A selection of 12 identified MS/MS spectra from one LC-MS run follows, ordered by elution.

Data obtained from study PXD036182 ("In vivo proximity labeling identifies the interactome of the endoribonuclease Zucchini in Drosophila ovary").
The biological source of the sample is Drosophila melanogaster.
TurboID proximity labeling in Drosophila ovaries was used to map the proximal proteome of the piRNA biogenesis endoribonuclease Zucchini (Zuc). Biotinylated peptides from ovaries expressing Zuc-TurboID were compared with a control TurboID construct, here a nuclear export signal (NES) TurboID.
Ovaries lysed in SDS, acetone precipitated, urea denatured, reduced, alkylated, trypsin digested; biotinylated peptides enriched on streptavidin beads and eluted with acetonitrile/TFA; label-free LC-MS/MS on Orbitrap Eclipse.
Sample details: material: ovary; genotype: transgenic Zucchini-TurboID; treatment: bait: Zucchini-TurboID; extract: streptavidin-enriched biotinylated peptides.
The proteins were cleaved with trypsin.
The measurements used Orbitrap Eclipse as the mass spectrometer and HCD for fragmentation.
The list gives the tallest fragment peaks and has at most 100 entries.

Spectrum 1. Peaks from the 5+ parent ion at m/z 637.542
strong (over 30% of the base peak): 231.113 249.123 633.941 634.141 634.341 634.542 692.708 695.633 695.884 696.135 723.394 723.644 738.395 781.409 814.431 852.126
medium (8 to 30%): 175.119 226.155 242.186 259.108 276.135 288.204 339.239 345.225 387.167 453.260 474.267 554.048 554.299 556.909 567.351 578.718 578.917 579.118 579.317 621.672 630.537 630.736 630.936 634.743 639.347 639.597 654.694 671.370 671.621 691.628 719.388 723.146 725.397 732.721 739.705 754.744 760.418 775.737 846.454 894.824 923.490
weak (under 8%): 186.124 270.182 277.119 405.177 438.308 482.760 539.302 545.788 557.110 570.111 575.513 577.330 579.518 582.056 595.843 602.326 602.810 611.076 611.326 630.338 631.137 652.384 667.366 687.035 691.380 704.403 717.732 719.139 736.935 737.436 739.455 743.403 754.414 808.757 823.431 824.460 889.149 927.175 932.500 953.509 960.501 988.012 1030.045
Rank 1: EFQPKLVEHNVSIFVRRAGPNYQEGLR - very strong
Chemical formula: C143H223N43O40
Theoretical neutral mass: 3182.6737 Da
Precursor neutral mass: 3182.674 Da
What each peak is: 175.119 [y_1]; 288.204 [y_2]; 345.225 [y_3]; 474.267 [y_4]; 602.326 [y_5]; 621.672 [y_16+++]; 654.694 [y_17+++]; 692.708 [y_18+++]; 738.395 [y_19+++]; 781.409 [y_20+++]; 814.431 [y_21+++]; 852.126 [y_22+++]; 894.824 [y_23+++]; 927.175 [y_24+++]; 277.119 [b_2]; 405.177 [b_3]; 743.403 [b_6]; 717.732 [b_18+++]; 823.431 [y_14-NH3++]; 923.490 [y_16-NH3++]; 1030.045 [y_18-NH3++]; 259.108 [b_2-H2O]; 387.167 [b_3-H2O]; 725.397 [b_6-H2O]; 824.460 [b_7-H2O]; 953.509 [b_8-H2O]; 545.788 [b_9-H2O++]; 602.810 [b_10-H2O++]; 249.123 [a_2]; 633.941 [parent-H2O^5]; 634.141 [parent-NH3^5]; 339.239 [internal PKL]; 438.308 [internal PKLV]; 567.351 [internal PKLVE]; 634.341 [parent-NH3^5 13C]; 634.542 [parent-NH3^5 13C2]; 634.743 [parent-NH3^5 13C3]

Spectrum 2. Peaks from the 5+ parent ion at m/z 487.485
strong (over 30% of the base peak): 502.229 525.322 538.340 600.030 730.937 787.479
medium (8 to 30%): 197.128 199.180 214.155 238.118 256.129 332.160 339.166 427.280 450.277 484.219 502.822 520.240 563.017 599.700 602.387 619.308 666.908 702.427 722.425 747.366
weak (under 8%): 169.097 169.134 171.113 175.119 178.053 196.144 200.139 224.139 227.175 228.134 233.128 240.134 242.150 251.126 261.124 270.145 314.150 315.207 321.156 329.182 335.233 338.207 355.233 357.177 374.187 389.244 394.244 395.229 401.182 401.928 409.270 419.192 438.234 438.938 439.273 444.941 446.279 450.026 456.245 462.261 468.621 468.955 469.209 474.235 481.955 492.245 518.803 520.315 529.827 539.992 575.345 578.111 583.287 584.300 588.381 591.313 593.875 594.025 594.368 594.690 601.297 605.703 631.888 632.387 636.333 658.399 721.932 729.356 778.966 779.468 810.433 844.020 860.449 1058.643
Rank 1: YPASTVQILGAEKALFRALKTR - strong
Chemical formula: C111H185N31O30
Theoretical neutral mass: 2432.3904 Da
Protein's organism: Drosophila melanogaster
Precursor neutral mass: 2432.389 Da
What each peak is: 175.119 [y_1]; 588.381 [y_5]; 446.279 [y_7++]; 502.822 [y_8++]; 538.340 [y_9++]; 602.387 [y_10++]; 401.928 [y_10+++]; 666.908 [y_11++]; 444.941 [y_11+++]; 702.427 [y_12++]; 468.621 [y_12+++]; 730.937 [y_13++]; 787.479 [y_14++]; 525.322 [y_14+++]; 844.020 [y_15++]; 563.017 [y_15+++]; 605.703 [y_16+++]; 261.124 [b_2]; 332.160 [b_3]; 419.192 [b_4]; 520.240 [b_5]; 619.308 [b_6]; 747.366 [b_7]; 860.449 [b_8]; 1058.643 [y_9-NH3]; 529.827 [y_9-NH3++]; 593.875 [y_10-NH3++]; 658.399 [y_11-NH3++]; 721.932 [y_13-H2O++]; 722.425 [y_13-NH3++]; 778.966 [y_14-NH3++]; 314.150 [b_3-H2O]; 401.182 [b_4-H2O]; 502.229 [b_5-H2O]; 601.297 [b_6-H2O]; 729.356 [b_7-H2O]; 233.128 [a_2]; 492.245 [a_5]; 591.313 [a_6]; 169.097 [internal PA]; 171.113 [internal LG]; 199.180 [internal IL-CO]; 200.139 [internal KA]; 214.155 [internal QI-CO]; 227.175 [internal IL]; 228.134 [internal VQ]; 238.118 [internal PAS-H2O]; 242.150 [internal QI]; 256.129 [internal PAS]; 329.182 [internal TVQ]; 355.233 [internal QIL]; 357.177 [internal PAST]; 456.245 [internal PASTV]; 584.300 [internal PASTVQ]; 468.955 [y_12+++ 13C]; 779.468 [y_14-NH3++ 13C]

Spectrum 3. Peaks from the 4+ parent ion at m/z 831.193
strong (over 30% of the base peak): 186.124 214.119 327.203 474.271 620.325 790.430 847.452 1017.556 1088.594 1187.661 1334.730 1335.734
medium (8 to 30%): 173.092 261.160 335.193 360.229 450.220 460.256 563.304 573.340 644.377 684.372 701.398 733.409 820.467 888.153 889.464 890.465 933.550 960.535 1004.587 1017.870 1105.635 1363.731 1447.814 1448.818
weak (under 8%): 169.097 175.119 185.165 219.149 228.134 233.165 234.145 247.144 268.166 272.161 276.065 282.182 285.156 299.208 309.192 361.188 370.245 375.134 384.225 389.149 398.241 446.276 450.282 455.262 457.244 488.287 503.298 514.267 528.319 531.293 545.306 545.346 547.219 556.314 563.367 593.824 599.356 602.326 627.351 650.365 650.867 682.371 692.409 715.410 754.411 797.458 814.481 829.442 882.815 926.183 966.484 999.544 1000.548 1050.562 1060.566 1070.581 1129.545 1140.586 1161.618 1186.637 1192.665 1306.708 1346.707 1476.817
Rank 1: TAVC(cam)DIPPRGLKMSATFIGNSTAIQELFKR - very strong
Chemical formula: C146H241N41O43S2
Theoretical neutral mass: 3320.7373 Da
Precursor neutral mass: 3320.743 Da
What each peak is: 175.119 [y_1]; 450.282 [y_3]; 563.367 [y_4]; 692.409 [y_5]; 820.467 [y_6]; 933.550 [y_7]; 1004.587 [y_8]; 1105.635 [y_9]; 1192.665 [y_10]; 1306.708 [y_11]; 1363.731 [y_12]; 682.371 [y_12++]; 1476.817 [y_13]; 888.153 [y_24+++]; 1050.562 [y_28+++]; 173.092 [b_2]; 272.161 [b_3]; 547.219 [b_5]; 1346.707 [y_12-NH3]
Further peaks fit a co-eluting peptide: NVIFVAGLGGIGLDTSK/2 at m/z 830.97, with 214.119 [b_2]; 234.145 [y_2]; 327.203 [b_3]; 335.193 [y_3]; 450.220 [y_4]; 474.271 [b_4]; 563.304 [y_5]; 573.340 [b_5]; 620.325 [y_6]; 644.377 [b_6]; 701.398 [b_7]; 733.409 [y_7]; 790.430 [y_8]; 814.481 [b_8]; 847.452 [y_9]; 960.535 [y_10]; 1017.556 [y_11]; 1088.594 [y_12]; 1187.661 [y_13]; 1334.730 [y_14]; 1447.814 [y_15]

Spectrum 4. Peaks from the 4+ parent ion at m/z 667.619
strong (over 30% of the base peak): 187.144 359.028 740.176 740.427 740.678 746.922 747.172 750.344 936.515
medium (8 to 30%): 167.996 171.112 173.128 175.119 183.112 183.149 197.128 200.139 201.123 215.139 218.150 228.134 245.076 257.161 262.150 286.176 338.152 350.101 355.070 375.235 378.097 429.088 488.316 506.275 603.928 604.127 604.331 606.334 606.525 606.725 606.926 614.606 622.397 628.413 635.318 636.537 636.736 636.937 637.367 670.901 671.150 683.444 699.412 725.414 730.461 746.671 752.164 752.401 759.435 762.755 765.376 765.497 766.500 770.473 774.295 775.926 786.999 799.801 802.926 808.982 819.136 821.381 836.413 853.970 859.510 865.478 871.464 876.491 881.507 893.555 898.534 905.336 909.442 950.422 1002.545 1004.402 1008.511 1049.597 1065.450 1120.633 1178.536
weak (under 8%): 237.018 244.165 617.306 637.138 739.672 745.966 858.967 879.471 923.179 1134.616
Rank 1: KVLRTQYIKLFVLDEADEMLSR - strong
Chemical formula: C120H199N31O35S
Theoretical neutral mass: 2666.4466 Da
Precursor neutral mass: 2666.447 Da
What each peak is: 175.119 [y_1]; 262.150 [y_2]; 375.235 [y_3]; 506.275 [y_4]; 635.318 [y_5]; 750.344 [y_6]; 821.381 [y_7]; 950.422 [y_8]; 1065.450 [y_9]; 1178.536 [y_10]; 200.139 [b_5+++]; 622.397 [b_10++]; 617.306 [y_5-H2O]

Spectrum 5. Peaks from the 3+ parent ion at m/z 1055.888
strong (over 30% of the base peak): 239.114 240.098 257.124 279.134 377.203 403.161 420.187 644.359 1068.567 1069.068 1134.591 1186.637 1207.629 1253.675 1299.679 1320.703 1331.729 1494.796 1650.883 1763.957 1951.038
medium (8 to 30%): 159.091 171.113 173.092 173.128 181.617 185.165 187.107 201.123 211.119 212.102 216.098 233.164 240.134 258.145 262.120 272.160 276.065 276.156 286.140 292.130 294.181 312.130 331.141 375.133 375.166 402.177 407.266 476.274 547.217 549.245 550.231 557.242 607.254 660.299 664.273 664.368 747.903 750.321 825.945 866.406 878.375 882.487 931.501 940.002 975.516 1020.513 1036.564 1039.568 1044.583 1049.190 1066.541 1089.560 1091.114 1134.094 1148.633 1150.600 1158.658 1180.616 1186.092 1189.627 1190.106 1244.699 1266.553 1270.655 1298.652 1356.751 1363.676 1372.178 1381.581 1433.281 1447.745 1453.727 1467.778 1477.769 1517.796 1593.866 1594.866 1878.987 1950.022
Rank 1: TAVC(cam)DIPPRGLKMSATFIGNSTAIQELFK - strong
Chemical formula: C140H229N37O42S2
Theoretical neutral mass: 3164.6362 Da
Precursor neutral mass: 3164.642 Da
What each peak is: 294.181 [y_2]; 407.266 [y_3]; 664.368 [y_5]; 1036.564 [y_9]; 1150.600 [y_10]; 1207.629 [y_11]; 1320.703 [y_12]; 1467.778 [y_13]; 1253.675 [y_23++]; 1447.745 [y_26++]; 173.092 [b_2]; 272.160 [b_3]; 547.217 [b_5]; 660.299 [b_6]; 1180.616 [b_11]; 1189.627 [y_11-H2O]; 1186.092 [b_23-H2O++]

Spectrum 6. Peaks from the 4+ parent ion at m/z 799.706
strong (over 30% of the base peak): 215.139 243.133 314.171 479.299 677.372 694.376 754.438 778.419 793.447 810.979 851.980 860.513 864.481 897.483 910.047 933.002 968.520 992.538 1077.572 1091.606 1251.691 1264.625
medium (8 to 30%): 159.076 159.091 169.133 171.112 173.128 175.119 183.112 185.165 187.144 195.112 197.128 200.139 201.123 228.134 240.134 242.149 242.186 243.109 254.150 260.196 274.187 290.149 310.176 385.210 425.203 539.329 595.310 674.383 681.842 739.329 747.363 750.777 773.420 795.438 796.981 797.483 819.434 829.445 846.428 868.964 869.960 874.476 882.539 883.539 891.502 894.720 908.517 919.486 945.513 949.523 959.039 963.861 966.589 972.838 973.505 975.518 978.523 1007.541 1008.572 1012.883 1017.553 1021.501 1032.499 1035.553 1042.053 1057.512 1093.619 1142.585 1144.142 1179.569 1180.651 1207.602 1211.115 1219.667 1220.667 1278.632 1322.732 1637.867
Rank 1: LKAANNLIQRGITNLVVIGGDGSLTGANLFR - strong
Chemical formula: C140H239N43O42
Theoretical neutral mass: 3194.7888 Da
Precursor neutral mass: 3194.795 Da
What each peak is: 175.119 [y_1]; 677.372 [y_6]; 778.419 [y_7]; 891.502 [y_8]; 1035.553 [y_10]; 1207.602 [y_12]; 1264.625 [y_13]; 242.186 [b_2]; 754.438 [b_14++]; 810.979 [b_15++]; 860.513 [b_16++]; 910.047 [b_17++]; 874.476 [y_8-NH3]; 1017.553 [y_10-H2O]; 1144.142 [b_23-H2O++]; 1251.691 [b_25-NH3++]; 795.438 [parent-NH3++++]; 228.134 [internal IGG]; 243.109 [internal GAN]

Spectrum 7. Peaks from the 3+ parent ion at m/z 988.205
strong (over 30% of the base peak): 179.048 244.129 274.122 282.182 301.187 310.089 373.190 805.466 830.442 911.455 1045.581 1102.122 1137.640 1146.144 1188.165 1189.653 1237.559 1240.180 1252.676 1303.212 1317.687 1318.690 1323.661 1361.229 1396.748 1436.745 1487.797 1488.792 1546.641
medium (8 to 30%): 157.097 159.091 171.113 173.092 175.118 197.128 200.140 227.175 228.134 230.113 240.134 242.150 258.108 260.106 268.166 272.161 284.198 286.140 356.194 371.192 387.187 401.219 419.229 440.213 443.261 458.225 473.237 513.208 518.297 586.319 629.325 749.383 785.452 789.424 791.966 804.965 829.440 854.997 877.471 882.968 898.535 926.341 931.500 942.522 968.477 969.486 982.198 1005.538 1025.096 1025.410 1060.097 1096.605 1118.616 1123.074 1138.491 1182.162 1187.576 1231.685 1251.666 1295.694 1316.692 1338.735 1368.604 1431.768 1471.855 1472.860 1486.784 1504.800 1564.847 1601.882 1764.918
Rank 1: AVANQTSATFLRVVGSELIQKYLGDGPK - very strong
Chemical formula: C132H216N36O41
Theoretical neutral mass: 2961.5924 Da
Protein's organism: Drosophila melanogaster
Precursor neutral mass: 2961.593 Da
What each peak is: 301.187 [y_3]; 473.237 [y_5]; 586.319 [y_6]; 749.383 [y_7]; 877.471 [y_8]; 1005.538 [y_9]; 1118.616 [y_10]; 1504.800 [y_14]; 1060.097 [y_19++]; 1146.144 [y_21++]; 1189.653 [y_22++]; 1240.180 [y_23++]; 1361.229 [y_25++]; 1396.748 [y_26++]; 931.500 [y_26+++]; 171.113 [b_2]; 242.150 [b_3]; 356.194 [b_4]; 1486.784 [y_14-H2O]; 1102.122 [y_20-NH3++]; 1137.640 [y_21-NH3++]; 1295.694 [y_24-NH3++]; 982.198 [parent-H2O+++]; 244.129 [internal VGS]; 387.187 [internal GSEL]
Further peaks fit a co-eluting peptide: VGEATETALIVLAEKLNSFSVNKSGLDR/3 at m/z 987.87, with 157.097 [b_2]; 175.118 [y_1]; 286.140 [b_3]; 458.225 [b_5]; 789.424 [y_7]; 1323.661 [y_12]; 1436.745 [y_13]; 1564.847 [y_14]; 1764.918 [y_16]

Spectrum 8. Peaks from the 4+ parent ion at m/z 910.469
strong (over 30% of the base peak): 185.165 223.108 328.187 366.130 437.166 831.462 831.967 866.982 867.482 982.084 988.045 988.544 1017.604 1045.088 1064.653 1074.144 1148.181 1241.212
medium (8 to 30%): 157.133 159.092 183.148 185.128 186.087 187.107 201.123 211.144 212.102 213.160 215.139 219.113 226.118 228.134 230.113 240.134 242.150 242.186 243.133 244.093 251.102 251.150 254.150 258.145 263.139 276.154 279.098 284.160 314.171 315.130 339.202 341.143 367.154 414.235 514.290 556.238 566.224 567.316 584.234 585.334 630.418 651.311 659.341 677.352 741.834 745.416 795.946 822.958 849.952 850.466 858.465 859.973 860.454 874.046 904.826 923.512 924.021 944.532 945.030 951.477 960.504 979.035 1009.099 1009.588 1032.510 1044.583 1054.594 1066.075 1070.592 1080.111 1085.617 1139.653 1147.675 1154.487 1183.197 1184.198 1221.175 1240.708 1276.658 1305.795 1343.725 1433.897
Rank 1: LVDVSYGGENGFNQAIELAAESLQNVKFIQEKK - strong
Chemical formula: C162H256N42O53
Theoretical neutral mass: 3637.8628 Da
Protein's organism: Drosophila melanogaster
Precursor neutral mass: 3637.847 Da
What each peak is: 795.946 [y_13++]; 831.462 [y_14++]; 866.982 [y_15++]; 988.045 [y_17++]; 1044.583 [y_18++]; 1080.111 [y_19++]; 213.160 [b_2]; 328.187 [b_3]; 514.290 [b_5]; 677.352 [b_6]; 258.145 [y_4-NH3++]; 822.958 [y_14-NH3++]; 858.465 [y_15-NH3++]; 979.035 [y_17-H2O++]; 659.341 [b_6-H2O]; 185.165 [a_2]; 831.967 [y_14++ 13C]; 867.482 [y_15++ 13C]; 988.544 [y_17++ 13C]; 1045.088 [y_18++ 13C]
Further peaks fit a co-eluting peptide: SYDAFLASESLIKQIPRLLGPGLNK/3 at m/z 910.85, with 251.102 [b_2]; 366.130 [b_3]; 437.166 [b_4]; 584.234 [b_5]; 585.334 [y_6]; 1064.653 [y_10]; 1305.795 [y_12]; 1433.897 [y_13]

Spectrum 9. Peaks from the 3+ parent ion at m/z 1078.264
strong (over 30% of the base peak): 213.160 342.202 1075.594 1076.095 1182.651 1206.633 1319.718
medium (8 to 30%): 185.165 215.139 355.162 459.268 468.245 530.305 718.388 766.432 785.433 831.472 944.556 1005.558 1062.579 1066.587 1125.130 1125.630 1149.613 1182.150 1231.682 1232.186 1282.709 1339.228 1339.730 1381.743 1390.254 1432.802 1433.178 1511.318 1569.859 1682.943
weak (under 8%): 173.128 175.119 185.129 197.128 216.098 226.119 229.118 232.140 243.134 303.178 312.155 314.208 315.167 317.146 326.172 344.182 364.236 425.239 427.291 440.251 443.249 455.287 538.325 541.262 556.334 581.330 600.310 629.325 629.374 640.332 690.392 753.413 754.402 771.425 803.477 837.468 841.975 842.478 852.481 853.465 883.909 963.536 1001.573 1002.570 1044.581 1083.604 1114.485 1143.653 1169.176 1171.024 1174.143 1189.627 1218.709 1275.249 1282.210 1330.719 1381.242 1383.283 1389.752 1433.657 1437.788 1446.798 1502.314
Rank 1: LVELTNTVNVPQEIIHLIGSGPAAHVAGVAGR - very strong
Chemical formula: C143H238N42O43
Theoretical neutral mass: 3231.7728 Da
Precursor neutral mass: 3231.770 Da
What each peak is: 175.119 [y_1]; 232.140 [y_2]; 303.178 [y_3]; 459.268 [y_5]; 530.305 [y_6]; 629.374 [y_7]; 766.432 [y_8]; 837.468 [y_9]; 1005.558 [y_11]; 1062.579 [y_12]; 1149.613 [y_13]; 1206.633 [y_14]; 1319.718 [y_15]; 1432.802 [y_16]; 1569.859 [y_17]; 785.433 [y_17++]; 1682.943 [y_18]; 841.975 [y_18++]; 1075.594 [y_22++]; 1125.130 [y_23++]; 1182.150 [y_24++]; 1231.682 [y_25++]; 1282.210 [y_26++]; 1339.228 [y_27++]; 1389.752 [y_28++]; 213.160 [b_2]; 342.202 [b_3]; 455.287 [b_4]; 556.334 [b_5]; 771.425 [b_7]; 1083.604 [b_10]; 1330.719 [y_27-NH3++]; 1381.242 [y_28-NH3++]; 1437.788 [y_29-NH3++]; 1502.314 [y_30-NH3++]; 538.325 [b_5-H2O]; 753.413 [b_7-H2O]; 754.402 [b_7-NH3]; 852.481 [b_8-H2O]; 853.465 [b_8-NH3]; 1066.587 [b_10-NH3]; 185.165 [a_2]; 314.208 [a_3]; 427.291 [a_4]; 197.128 [internal VP]; 215.139 [internal LT]; 216.098 [internal TN]; 226.119 [internal PQ]; 229.118 [internal VE]; 243.134 [internal EL]; 315.167 [internal NTV]; 317.146 [internal TNT]; 326.172 [internal ELT-H2O]; 344.182 [internal ELT]; 355.162 [internal PQE]; 364.236 [internal IIH]; 443.249 [internal VELT]; 468.245 [internal PQEI]; 581.330 [internal PQEII]; 718.388 [internal PQEIIH]; 842.478 [y_18++ 13C]; 1076.095 [y_22++ 13C]; 1125.630 [y_23++ 13C]; 1182.651 [y_24++ 13C]; 1232.186 [y_25++ 13C]; 1282.709 [y_26++ 13C]; 1339.730 [y_27++ 13C]; 1381.743 [y_28-NH3++ 13C]

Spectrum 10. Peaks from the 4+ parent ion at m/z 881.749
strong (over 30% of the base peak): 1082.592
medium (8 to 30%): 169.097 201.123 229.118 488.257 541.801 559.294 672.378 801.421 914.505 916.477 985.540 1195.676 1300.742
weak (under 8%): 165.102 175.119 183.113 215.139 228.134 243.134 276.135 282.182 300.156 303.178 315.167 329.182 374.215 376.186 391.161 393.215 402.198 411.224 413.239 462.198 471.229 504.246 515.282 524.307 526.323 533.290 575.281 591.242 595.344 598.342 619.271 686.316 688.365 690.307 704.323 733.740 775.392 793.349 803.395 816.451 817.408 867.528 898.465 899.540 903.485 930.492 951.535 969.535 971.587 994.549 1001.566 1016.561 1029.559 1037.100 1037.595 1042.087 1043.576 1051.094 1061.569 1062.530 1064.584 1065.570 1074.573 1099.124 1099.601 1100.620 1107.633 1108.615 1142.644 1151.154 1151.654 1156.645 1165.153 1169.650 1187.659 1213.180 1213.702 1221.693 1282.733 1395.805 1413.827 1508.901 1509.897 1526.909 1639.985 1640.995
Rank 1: VEFQDALLLLSEKKISSVQSIIPALELANAQR - very strong
Chemical formula: C158H267N41O49
Theoretical neutral mass: 3522.9661 Da
Protein's organism: Drosophila melanogaster
Precursor neutral mass: 3522.967 Da
What each peak is: 175.119 [y_1]; 303.178 [y_2]; 374.215 [y_3]; 488.257 [y_4]; 559.294 [y_5]; 672.378 [y_6]; 801.421 [y_7]; 914.505 [y_8]; 985.540 [y_9]; 1082.592 [y_10]; 541.801 [y_10++]; 1195.676 [y_11]; 598.342 [y_11++]; 1395.805 [y_13]; 229.118 [b_2]; 376.186 [b_3]; 504.246 [b_4]; 619.271 [b_5]; 690.307 [b_6]; 803.395 [b_7]; 916.477 [b_8]; 1029.559 [b_9]; 1142.644 [b_10]; 951.535 [b_17++]; 1108.615 [b_20++]; 1165.153 [b_21++]; 1221.693 [b_22++]; 471.229 [y_4-NH3]; 1064.584 [y_10-H2O]; 1065.570 [y_10-NH3]; 533.290 [y_10-NH3++]; 898.465 [b_8-H2O]; 1099.601 [b_20-H2O++]; 1156.645 [b_21-NH3++]; 1213.180 [b_22-NH3++]; 201.123 [a_2]; 1001.566 [a_9]; 169.097 [internal PA]; 215.139 [internal LE-CO]; 228.134 [internal VQ]; 243.134 [internal LE]; 276.135 [internal FQ]; 282.182 [internal IPA]; 300.156 [internal DAL]; 315.167 [internal SVQ]; 329.182 [internal QSI]; 391.161 [internal FQD]; 402.198 [internal SSVQ]; 411.224 [internal PALE]; 413.239 [internal DALL]; 462.198 [internal FQDA]; 524.307 [internal PALEL]; 595.344 [internal PALELA]

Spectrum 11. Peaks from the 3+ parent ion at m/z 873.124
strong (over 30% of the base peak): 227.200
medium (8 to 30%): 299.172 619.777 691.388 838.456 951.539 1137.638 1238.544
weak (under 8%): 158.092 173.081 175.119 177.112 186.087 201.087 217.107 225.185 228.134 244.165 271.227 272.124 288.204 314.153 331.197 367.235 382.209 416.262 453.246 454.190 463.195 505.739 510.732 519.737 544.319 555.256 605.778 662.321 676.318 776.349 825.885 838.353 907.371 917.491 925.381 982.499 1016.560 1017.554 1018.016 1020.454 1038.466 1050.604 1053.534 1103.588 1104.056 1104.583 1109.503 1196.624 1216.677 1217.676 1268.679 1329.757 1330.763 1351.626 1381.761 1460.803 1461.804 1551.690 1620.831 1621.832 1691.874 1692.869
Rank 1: INALTAAAEAAC(cam)MILSVDETIKSPK - strong
Chemical formula: C112H193N29O38S2
Theoretical neutral mass: 2616.3503 Da
Protein's organism: Drosophila melanogaster
Precursor neutral mass: 2616.350 Da
What each peak is: 244.165 [y_2]; 331.197 [y_3]; 917.491 [y_8]; 1016.560 [y_9]; 1103.588 [y_10]; 1216.677 [y_11]; 1329.757 [y_12]; 1460.803 [y_13]; 1620.831 [y_14]; 1691.874 [y_15]; 228.134 [b_2]; 299.172 [b_3]; 1017.554 [y_9 13C]; 1104.583 [y_10 13C]; 1330.763 [y_12 13C]; 1461.804 [y_13 13C]; 1692.869 [y_15 13C]

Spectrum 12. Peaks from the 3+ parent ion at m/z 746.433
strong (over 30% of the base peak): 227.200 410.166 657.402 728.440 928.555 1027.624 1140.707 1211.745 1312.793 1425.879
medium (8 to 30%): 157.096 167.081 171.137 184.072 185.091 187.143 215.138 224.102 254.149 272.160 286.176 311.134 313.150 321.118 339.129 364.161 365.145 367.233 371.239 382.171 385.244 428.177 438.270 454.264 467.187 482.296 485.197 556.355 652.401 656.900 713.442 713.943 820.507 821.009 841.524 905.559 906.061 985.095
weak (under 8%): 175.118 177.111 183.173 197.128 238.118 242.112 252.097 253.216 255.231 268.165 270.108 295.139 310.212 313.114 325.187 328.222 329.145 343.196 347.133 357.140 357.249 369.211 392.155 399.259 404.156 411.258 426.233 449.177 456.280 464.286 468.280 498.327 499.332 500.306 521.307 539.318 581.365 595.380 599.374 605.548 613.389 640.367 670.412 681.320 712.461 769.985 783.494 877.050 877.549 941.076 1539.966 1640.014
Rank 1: DGPSAGITIITALVSLATGKPVR - very strong
Chemical formula: C99H173N27O31
Theoretical neutral mass: 2236.2791 Da
Protein's organism: Drosophila melanogaster
Precursor neutral mass: 2236.277 Da
What each peak is: 175.118 [y_1]; 371.239 [y_3]; 499.332 [y_4]; 556.355 [y_5]; 657.402 [y_6]; 728.440 [y_7]; 841.524 [y_8]; 928.555 [y_9]; 1027.624 [y_10]; 1140.707 [y_11]; 1211.745 [y_12]; 1312.793 [y_13]; 656.900 [y_13++]; 1425.879 [y_14]; 713.442 [y_14++]; 769.985 [y_15++]; 1640.014 [y_16]; 820.507 [y_16++]; 877.050 [y_17++]; 905.559 [y_18++]; 941.076 [y_19++]; 270.108 [b_3]; 357.140 [b_4]; 428.177 [b_5]; 485.197 [b_6]; 252.097 [b_3-H2O]; 339.129 [b_4-H2O]; 410.166 [b_5-H2O]; 467.187 [b_6-H2O]; 681.320 [b_8-H2O]; 242.112 [a_3]; 329.145 [a_4]; 157.096 [internal PS-CO]; 167.081 [internal PS-H2O]; 185.091 [internal PS]; 187.143 [internal IT-CO]; 197.128 [internal PV]; 215.138 [internal IT]; 254.149 [internal GIT-H2O]; 268.165 [internal ITA-H2O]; 272.160 [internal GIT]; 286.176 [internal ITA]; 310.212 [internal ITI-H2O]; 313.150 [internal GPSA]; 328.222 [internal ITI]; 343.196 [internal AGIT]; 385.244 [internal GITI]; 399.259 [internal IITA]; 426.233 [internal PSAGI]; 713.943 [y_14++ 13C]; 821.009 [y_16++ 13C]; 877.549 [y_17++ 13C]; 906.061 [y_18++ 13C]